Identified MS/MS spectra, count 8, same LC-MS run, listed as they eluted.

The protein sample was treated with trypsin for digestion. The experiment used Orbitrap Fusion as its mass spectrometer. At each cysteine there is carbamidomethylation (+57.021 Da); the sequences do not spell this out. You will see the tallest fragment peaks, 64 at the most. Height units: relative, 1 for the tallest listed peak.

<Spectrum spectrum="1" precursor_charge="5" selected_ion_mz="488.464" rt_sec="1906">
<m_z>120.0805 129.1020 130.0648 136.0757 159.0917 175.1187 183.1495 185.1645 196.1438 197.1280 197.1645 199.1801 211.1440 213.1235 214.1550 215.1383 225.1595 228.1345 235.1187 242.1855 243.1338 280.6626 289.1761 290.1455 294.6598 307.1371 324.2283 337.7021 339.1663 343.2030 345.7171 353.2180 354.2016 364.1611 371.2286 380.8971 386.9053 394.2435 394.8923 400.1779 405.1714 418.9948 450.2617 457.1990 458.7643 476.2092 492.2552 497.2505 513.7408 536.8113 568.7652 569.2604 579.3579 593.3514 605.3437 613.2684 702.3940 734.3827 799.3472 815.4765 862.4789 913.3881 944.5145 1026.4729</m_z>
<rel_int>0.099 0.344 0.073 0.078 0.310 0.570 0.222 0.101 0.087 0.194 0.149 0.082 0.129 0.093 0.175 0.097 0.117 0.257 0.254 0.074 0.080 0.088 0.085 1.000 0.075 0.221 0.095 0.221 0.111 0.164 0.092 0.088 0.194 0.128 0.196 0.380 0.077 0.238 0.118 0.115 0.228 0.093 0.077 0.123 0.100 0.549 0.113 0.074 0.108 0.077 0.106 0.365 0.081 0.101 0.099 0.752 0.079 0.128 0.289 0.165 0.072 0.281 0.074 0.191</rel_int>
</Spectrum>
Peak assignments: 175.1187 is y1 +R, 290.1455 is y2 +D, 405.1714 is y3 +D, 476.2092 is y4 +A, 613.2684 is y5 +H, 307.1371 is y5++, 799.3472 is y6 +W, 400.1779 is y6++, 913.3881 is y7 +N, 457.1990 is y7++, 1026.4729 is y8 +L, 513.7408 is y8++, 242.1855 is b2 +KL, 371.2286 is b3 +E, 605.3437 is b5 +PH, 734.3827 is b6 +E, 862.4789 is b7 +K, 536.8113 is b9++ +PL, 593.3514 is b10++ +L, 568.7652 is y9-H2O++, 569.2604 is y9-NH3++, 225.1595 is b2-NH3, 353.2180 is b3-H2O, 354.2016 is b3-NH3, 294.6598 is b5-NH3++, 183.1495 is internal-PL-CO, 211.1440 is internal-PL, 215.1383 is internal-LE-CO, 228.1345 is internal-VQ, 235.1187 is internal-PH, 243.1338 is internal-LE, 324.2283 is internal-PLL, 364.1611 is internal-EPH, 492.2552 is internal-PHEK, 702.3940 is internal-PHEKPL, 159.0917 is imm. W
Sequence: KLEPHEKPLLVQLNWHADDR (0.99)
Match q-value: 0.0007

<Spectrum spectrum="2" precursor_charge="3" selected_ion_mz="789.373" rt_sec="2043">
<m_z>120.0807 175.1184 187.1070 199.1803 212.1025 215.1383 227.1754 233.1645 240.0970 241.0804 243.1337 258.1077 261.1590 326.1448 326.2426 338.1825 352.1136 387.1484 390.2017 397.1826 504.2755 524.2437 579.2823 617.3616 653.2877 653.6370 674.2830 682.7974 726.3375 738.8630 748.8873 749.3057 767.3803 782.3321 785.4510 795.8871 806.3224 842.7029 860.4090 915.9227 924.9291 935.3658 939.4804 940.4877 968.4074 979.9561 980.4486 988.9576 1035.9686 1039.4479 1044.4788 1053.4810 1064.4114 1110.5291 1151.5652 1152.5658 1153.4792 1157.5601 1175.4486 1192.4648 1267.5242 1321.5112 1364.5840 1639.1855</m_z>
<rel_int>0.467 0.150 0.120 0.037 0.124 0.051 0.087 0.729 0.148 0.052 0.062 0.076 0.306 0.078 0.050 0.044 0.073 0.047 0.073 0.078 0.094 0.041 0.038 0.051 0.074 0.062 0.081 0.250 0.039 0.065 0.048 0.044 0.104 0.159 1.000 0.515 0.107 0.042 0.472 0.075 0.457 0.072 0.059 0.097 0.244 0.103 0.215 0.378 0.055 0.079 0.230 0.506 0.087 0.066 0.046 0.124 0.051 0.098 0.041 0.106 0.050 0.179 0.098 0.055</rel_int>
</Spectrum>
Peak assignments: 175.1184 is y1 +R, 504.2755 is y4 +TVE, 617.3616 is y5 +I, 785.4510 is y7 +PA, 1157.5601 is y10 +PCD, 579.2823 is y10++, 738.8630 is y12++ +YR, 767.3803 is y13++ +G, 795.8871 is y14++ +G, 860.4090 is y15++ +E, 924.9291 is y16++ +E, 988.9576 is y17++ +Q, 1053.4810 is y18++ +E, 261.1590 is b2 +FL, 390.2017 is b3 +E, 915.9227 is y16-H2O++, 979.9561 is y17-H2O++, 980.4486 is y17-NH3++, 1044.4788 is y18-H2O++, 782.3321 is b13-H2O++, 233.1645 is a2, 215.1383 is internal-IT, 240.0970 is internal-EQ-H2O, 243.1337 is internal-LE, 258.1077 is internal-EQ, 387.1484 is internal-EQE, 120.0807 is imm. F
Sequence: FLEQEEGGYRPCDPAITVER (0.99)
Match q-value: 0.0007

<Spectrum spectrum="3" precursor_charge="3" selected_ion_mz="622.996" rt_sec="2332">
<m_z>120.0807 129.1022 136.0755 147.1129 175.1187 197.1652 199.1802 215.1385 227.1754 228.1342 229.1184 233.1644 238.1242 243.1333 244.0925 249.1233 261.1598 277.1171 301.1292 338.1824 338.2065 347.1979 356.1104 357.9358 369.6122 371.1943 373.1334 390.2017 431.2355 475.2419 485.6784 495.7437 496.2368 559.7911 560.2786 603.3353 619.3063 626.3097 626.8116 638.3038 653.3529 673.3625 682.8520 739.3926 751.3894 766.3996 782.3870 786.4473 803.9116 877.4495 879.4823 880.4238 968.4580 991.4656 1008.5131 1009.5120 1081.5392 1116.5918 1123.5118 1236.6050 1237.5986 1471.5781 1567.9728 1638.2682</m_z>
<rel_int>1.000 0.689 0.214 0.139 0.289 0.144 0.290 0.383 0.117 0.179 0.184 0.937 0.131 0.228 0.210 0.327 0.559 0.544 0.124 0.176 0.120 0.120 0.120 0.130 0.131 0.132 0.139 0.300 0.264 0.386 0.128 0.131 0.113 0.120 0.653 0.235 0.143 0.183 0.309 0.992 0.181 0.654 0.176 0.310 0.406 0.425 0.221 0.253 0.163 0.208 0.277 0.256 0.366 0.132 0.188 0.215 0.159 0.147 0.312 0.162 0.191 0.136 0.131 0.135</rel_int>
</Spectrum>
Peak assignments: 147.1129 is y1 +K, 603.3353 is y4 +HYR, 766.3996 is y5 +Y, 879.4823 is y6 +I, 626.3097 is y9++ +DQE, 682.8520 is y10++ +L, 739.3926 is y11++ +L, 803.9116 is y12++ +E, 877.4495 is y13++ +F, 261.1598 is b2 +LF, 390.2017 is b3 +E, 129.1022 is y1-H2O, 559.7911 is y8-H2O++, 560.2786 is y8-NH3++, 233.1644 is a2, 371.1943 is internal-QEI, 373.1334 is internal-DQE, 120.0807 is imm. F, 136.0755 is imm. Y
Sequence: LFELLDQEIYHYRK (0.99)
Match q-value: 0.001

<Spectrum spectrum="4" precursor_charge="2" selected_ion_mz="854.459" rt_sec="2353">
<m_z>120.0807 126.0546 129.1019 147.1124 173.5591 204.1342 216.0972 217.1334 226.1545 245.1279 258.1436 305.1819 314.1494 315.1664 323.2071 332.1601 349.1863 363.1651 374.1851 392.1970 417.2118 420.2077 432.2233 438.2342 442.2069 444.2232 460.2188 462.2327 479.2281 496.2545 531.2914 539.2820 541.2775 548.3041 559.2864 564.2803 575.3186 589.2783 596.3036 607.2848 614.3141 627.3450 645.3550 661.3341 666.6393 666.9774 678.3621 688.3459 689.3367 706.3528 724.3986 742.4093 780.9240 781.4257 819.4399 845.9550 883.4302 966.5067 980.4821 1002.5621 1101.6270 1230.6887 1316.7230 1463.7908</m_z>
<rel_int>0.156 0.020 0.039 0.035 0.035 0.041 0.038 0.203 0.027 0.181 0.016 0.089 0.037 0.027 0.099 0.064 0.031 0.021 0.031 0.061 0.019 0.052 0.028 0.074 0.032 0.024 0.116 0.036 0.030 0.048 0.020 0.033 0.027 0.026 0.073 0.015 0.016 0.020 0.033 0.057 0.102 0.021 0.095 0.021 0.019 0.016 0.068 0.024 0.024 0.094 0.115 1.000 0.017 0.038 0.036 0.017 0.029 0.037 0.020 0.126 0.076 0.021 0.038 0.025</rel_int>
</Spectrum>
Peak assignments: 147.1124 is y1 +K, 204.1342 is y2 +G, 305.1819 is y3 +T, 420.2077 is y4 +D, 548.3041 is y5 +K, 645.3550 is y6 +P, 742.4093 is y7 +P, 1002.5621 is y9 +FL, 1101.6270 is y10 +V, 1316.7230 is y12 +SQ, 1463.7908 is y13 +F, 780.9240 is y14++ +P, 245.1279 is b2 +FP, 392.1970 is b3 +F, 479.2281 is b4 +S, 607.2848 is b5 +Q, 706.3528 is b6 +V, 966.5067 is b8 +FL, 129.1019 is y1-H2O, 627.3450 is y6-H2O, 724.3986 is y7-H2O, 374.1851 is b3-H2O, 589.2783 is b5-H2O, 688.3459 is b6-H2O, 217.1334 is a2, 678.3621 is a6, 216.0972 is internal-SQ, 226.1545 is internal-PK, 314.1494 is internal-PFS-H2O, 315.1664 is internal-SQV, 323.2071 is internal-PPK, 332.1601 is internal-PFS, 363.1651 is internal-FSQ, 438.2342 is internal-PPKD, 460.2188 is internal-PFSQ, 462.2327 is internal-FSQV, 539.2820 is internal-PPKDT, 559.2864 is internal-PFSQV, 596.3036 is internal-PPKDTG, 120.0807 is imm. F
Sequence: FPFSQVFLPPKDTGK (0.99)
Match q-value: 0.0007

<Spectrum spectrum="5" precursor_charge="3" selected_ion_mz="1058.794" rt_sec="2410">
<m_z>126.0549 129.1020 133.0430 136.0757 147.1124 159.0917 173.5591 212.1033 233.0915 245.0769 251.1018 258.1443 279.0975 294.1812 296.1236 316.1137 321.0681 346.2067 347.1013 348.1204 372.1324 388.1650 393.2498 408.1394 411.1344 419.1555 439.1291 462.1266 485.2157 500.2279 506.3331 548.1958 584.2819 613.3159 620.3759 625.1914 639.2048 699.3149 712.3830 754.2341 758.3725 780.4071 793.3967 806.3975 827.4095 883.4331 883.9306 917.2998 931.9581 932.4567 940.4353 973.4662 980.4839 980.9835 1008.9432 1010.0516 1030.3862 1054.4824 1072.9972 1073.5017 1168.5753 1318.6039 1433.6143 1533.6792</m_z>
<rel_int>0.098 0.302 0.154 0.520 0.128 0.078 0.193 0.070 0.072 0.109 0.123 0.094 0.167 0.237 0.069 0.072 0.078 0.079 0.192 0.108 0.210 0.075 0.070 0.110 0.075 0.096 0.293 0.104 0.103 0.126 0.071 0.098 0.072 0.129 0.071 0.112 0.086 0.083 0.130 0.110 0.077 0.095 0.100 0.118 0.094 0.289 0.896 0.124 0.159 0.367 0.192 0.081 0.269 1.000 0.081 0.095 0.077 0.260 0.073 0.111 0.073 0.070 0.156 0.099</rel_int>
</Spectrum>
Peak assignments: 147.1124 is y1 +K, 294.1812 is y2 +F, 393.2498 is y3 +V, 506.3331 is y4 +L, 620.3759 is y5 +N, 780.4071 is y6 +C, 940.4353 is y7 +C, 1054.4824 is y8 +N, 1318.6039 is y10 +TY, 1433.6143 is y11 +D, 1008.9432 is y16++, 1072.9972 is y17++ +K, 279.0975 is b2 +YD, 439.1291 is b3 +C, 625.1914 is b5 +AD, 754.2341 is b6 +E, 917.2998 is b7 +Y, 1030.3862 is b8 +I, 129.1020 is y1-H2O, 251.1018 is a2, 411.1344 is a3, 316.1137 is internal-ADE, 347.1013 is internal-DCA, 372.1324 is internal-PNC, 388.1650 is internal-NCI, 408.1394 is internal-DEY, 462.1266 is internal-DCAD, 485.2157 is internal-PNCI, 500.2279 is internal-KPNC, 548.1958 is internal-CCNL, 584.2819 is internal-PNCIV, 699.3149 is internal-PNCIVD, 133.0430 is imm. C(cam), 136.0757 is imm. Y, 1073.5017 is y17++ M+1
Sequence: YDCADEYIKPNCIVDTYNCCNLVFK (0.99)
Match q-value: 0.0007

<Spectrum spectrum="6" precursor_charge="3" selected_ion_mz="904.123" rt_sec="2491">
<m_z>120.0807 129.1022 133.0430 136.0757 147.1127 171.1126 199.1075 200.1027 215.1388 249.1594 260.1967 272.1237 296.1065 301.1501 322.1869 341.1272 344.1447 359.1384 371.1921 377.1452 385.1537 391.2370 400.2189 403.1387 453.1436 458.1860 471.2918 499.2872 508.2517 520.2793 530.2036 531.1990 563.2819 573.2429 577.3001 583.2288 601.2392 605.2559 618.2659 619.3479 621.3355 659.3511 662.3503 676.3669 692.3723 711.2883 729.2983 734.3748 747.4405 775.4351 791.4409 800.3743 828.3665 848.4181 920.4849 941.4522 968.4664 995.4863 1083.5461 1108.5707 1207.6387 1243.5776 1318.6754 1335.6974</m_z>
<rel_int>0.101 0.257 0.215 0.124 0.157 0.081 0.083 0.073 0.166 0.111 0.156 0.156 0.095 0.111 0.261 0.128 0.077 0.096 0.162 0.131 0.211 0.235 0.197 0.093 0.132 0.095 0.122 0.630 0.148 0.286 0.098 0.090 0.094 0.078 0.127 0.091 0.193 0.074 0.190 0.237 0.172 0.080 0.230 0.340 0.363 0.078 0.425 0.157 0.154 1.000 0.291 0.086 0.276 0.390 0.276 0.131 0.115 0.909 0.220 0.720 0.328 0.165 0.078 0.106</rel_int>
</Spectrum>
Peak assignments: 147.1127 is y1 +K, 260.1967 is y2 +L, 391.2370 is y3 +M, 520.2793 is y4 +E, 619.3479 is y5 +V, 734.3748 is y6 +D, 848.4181 is y7 +N, 995.4863 is y8 +F, 1108.5707 is y9 +I, 1207.6387 is y10 +V, 1335.6974 is y11 +Q, 968.4664 is y18++, 577.3001 is b5, 676.3669 is b6 +V, 775.4351 is b7 +V, 129.1022 is y1-H2O, 1318.6754 is y11-NH3, 249.1594 is a2, 747.4405 is a7, 171.1126 is internal-PT-CO, 199.1075 is internal-PT, 200.1027 is internal-AQ, 272.1237 is internal-GDV, 301.1501 is internal-KGD, 341.1272 is internal-PTC-H2O, 344.1447 is internal-DVE, 359.1384 is internal-PTC, 371.1921 is internal-GDVV, 377.1452 is internal-FND, 400.2189 is internal-KGDV, 458.1860 is internal-NDVE, 530.2036 is internal-PTCGGG, 120.0807 is imm. F, 133.0430 is imm. C(cam), 136.0757 is imm. Y
Sequence: LYKGDVVPTCGGGAQVIFNDVEMLK (0.99)
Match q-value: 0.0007

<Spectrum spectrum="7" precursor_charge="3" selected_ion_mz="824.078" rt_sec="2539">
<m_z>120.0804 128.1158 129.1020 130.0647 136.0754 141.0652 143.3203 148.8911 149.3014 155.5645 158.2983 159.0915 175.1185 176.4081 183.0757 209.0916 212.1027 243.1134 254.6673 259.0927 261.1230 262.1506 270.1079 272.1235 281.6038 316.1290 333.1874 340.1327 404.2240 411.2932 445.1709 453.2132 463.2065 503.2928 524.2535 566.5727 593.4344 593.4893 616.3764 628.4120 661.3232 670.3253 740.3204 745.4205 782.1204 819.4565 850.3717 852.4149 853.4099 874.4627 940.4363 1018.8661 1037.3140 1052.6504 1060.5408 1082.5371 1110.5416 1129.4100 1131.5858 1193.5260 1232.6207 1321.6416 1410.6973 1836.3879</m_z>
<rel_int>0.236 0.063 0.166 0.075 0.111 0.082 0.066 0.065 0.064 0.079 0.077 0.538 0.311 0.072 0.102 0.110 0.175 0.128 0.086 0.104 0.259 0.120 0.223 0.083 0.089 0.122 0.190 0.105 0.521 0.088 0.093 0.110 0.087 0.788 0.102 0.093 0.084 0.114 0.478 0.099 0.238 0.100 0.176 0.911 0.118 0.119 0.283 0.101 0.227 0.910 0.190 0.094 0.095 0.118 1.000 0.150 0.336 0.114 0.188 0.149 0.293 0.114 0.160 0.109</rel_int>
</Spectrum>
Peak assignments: 175.1185 is y1 +R, 262.1506 is y2 +S, 333.1874 is y3 +A, 404.2240 is y4 +A, 503.2928 is y5 +V, 616.3764 is y6 +L, 745.4205 is y7 +E, 874.4627 is y8 +E, 1060.5408 is y9 +W, 1131.5858 is y10 +A, 1232.6207 is y11 +T, 740.3204 is b7, 853.4099 is b8 +L, 940.4363 is b9 +S, 1110.5416 is b11 +GL, 670.3253 is b13++ +QT, 141.0652 is b2-H2O, 270.1079 is b3-H2O, 1321.6416 is b13-H2O, 661.3232 is b13-H2O++, 259.0927 is internal-EE, 316.1290 is internal-WE, 445.1709 is internal-WEE, 159.0915 is imm. W
Sequence: ASEVSEHLSGLQTAWEELVAASR (0.99)
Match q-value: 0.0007

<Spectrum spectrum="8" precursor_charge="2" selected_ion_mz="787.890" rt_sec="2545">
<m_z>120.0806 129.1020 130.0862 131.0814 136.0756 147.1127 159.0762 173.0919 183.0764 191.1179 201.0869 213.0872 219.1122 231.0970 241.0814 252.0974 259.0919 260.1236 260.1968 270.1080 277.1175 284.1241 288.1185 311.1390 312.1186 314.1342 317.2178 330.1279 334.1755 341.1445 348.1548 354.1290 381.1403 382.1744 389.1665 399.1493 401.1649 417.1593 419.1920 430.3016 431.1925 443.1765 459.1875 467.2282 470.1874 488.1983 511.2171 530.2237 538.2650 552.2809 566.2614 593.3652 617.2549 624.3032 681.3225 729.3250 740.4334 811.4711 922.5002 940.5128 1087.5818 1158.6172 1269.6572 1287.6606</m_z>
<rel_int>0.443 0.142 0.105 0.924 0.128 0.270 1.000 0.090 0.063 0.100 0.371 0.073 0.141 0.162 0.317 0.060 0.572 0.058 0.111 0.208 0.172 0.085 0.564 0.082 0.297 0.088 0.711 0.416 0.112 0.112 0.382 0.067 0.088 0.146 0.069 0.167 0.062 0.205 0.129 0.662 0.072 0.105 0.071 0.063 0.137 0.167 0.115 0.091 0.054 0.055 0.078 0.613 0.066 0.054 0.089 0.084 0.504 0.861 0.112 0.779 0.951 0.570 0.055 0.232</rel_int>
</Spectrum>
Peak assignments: 147.1127 is y1 +K, 260.1968 is y2 +L, 317.2178 is y3 +G, 430.3016 is y4 +L, 593.3652 is y5 +Y, 740.4334 is y6 +F, 811.4711 is y7 +A, 940.5128 is y8 +E, 1087.5818 is y9 +F, 1158.6172 is y10 +A, 1287.6606 is y11 +E, 159.0762 is b2 +SA, 288.1185 is b3 +E, 417.1593 is b4 +E, 488.1983 is b5 +A, 129.1020 is y1-H2O, 130.0862 is y1-NH3, 922.5002 is y8-H2O, 1269.6572 is y11-H2O, 270.1080 is b3-H2O, 399.1493 is b4-H2O, 470.1874 is b5-H2O, 617.2549 is b6-H2O, 131.0814 is a2, 260.1236 is a3, 389.1665 is a4, 173.0919 is internal-AE-CO, 183.0764 is internal-AE-H2O, 191.1179 is internal-AF-CO, 201.0869 is internal-AE, 219.1122 is internal-AF, 231.0970 is internal-EE-CO, 241.0814 is internal-EE-H2O, 259.0919 is internal-EE, 277.1175 is internal-FE, 311.1390 is internal-FY, 312.1186 is internal-AEE-H2O, 330.1279 is internal-AEE, 334.1755 is internal-YLG, 348.1548 is internal-EAF, 382.1744 is internal-AFY, 401.1649 is internal-AEEA, 419.1920 is internal-AFEA, 511.2171 is internal-EAFY, 120.0806 is imm. F, 136.0756 is imm. Y
Sequence: SAEEAFEAFYLGLK (0.99)
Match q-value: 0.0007